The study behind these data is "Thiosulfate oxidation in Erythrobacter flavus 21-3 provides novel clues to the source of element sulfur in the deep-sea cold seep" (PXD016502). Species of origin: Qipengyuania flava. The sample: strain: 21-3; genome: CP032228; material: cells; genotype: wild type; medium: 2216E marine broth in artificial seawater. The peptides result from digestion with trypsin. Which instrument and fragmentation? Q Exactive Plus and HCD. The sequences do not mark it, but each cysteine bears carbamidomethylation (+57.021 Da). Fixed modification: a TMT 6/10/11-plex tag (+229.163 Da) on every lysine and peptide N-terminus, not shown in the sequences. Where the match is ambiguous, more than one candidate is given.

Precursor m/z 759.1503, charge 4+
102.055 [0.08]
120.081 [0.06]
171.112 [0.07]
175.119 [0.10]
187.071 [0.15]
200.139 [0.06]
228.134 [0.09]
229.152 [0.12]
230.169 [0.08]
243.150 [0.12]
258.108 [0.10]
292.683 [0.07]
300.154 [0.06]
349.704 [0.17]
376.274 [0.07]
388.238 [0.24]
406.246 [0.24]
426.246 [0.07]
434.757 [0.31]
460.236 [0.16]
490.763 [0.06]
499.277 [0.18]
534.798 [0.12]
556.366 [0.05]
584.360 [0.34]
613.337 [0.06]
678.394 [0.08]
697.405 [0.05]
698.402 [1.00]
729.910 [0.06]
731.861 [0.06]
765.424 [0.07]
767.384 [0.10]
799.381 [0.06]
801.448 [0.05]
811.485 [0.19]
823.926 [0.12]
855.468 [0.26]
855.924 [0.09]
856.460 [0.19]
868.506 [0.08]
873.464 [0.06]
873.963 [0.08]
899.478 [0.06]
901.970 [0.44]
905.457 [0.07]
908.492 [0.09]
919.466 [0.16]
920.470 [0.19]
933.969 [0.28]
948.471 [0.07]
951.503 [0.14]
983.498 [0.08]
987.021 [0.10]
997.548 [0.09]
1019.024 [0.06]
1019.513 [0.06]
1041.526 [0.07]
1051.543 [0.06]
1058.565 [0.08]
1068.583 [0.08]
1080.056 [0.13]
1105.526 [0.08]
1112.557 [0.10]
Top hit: GTPVNIGEAVGVIAAQSIGEPGTQLTM[Oxidation]R and a sodium ion in place of a proton (+21.982 Da), position not fixed by the fragments
Reliability: very low
Runners-up: GTPVNIGEAVGVIAAQSIGEP[Oxidation]GTQLTMR with a sodium ion in place of a proton (+21.982 Da) (unlocalised) (very low)
These differ only in where the modification sits.
Precursor neutral mass: 3032.572 Da
Annotation, assuming the first:
ion	m/z
immonium E	102.055
y1	175.119
int(AVG)	228.134
intact tag	230.169
int(GEA)	258.108
int(IGE)	300.154
b2	388.238
y8^2	460.236
a4	556.366
b4	584.360
b5	698.402
y15-CH4SO^2	767.384
y15^2	799.381
b6	811.485
y16-CH4SO^2	823.926
y8-CH4SO	855.468
y16^2	855.924
b7	868.506
y17-CH4SO^2	873.464
y17-CH4SO^2+i	873.963
y18-CH4SO^2	901.970
y17^2	905.457
y8	919.466
y18^2	933.969
y19-CH4SO^2	951.503
y19^2	983.498
y20-CH4SO^2	987.021
b8	997.548
y20^2	1019.024
b9	1068.583